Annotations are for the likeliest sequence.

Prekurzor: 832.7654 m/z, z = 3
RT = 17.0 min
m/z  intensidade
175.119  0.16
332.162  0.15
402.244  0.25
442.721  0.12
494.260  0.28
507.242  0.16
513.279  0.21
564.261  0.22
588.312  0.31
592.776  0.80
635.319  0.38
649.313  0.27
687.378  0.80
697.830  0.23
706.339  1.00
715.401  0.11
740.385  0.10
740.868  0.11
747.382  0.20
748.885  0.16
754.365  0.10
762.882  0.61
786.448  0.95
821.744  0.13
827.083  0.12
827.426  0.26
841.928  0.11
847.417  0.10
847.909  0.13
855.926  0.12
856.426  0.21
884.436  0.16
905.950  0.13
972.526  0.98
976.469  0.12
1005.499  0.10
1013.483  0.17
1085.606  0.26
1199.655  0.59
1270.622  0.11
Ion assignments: 175.12 [y1], 402.24 [y3], 442.72 [b7^2], 507.24 [b8^2], 513.28 [b4], 564.26 [b9^2], 588.31 [y5], 592.78 [b10^2], 649.31 [b11^2], 687.38 [y6], 697.83 [b12-NH3^2], 706.34 [b12^2], 747.38 [b6], 754.37 [b13-NH3^2], 762.88 [b13^2], 786.45 [y7], 827.08 [precursor-NH3^3], 847.42 [b14-NH3^2], 855.93 [b14^2], 856.43 [b14^2+i], 884.44 [b7], 972.53 [y8], 1013.48 [b8], 1085.61 [y9], 1199.66 [y10]
Best match: IRQDFSHENGINLWVVADNIR, 0.99
PTMs: none
Error: +3.0 ppm
Explained intensity: 79%
Observed mass: 2495.274 Da
Residues the ladder does not order: I1-D4, F5-S6, A17-D18, N19-I20

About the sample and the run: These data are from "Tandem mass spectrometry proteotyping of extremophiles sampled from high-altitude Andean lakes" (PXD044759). Environmental isolates cultivated from high-altitude Andean lakes were identified by tandem mass spectrometry proteotyping and compared with 16S rRNA gene sequencing. This dataset holds the shotgun proteome of isolate SS13, a potential new genus related to Chromatiaceae/Alteromonadaceae, searched against a Rheinheimera pan-proteome and its own genome-derived database. Sample details: organism: unclassified Chromatiaceae bacterium; strain: isolate SS13; material: cells. The peptides come from proteins digested with trypsin. Spectra from Q Exactive HF.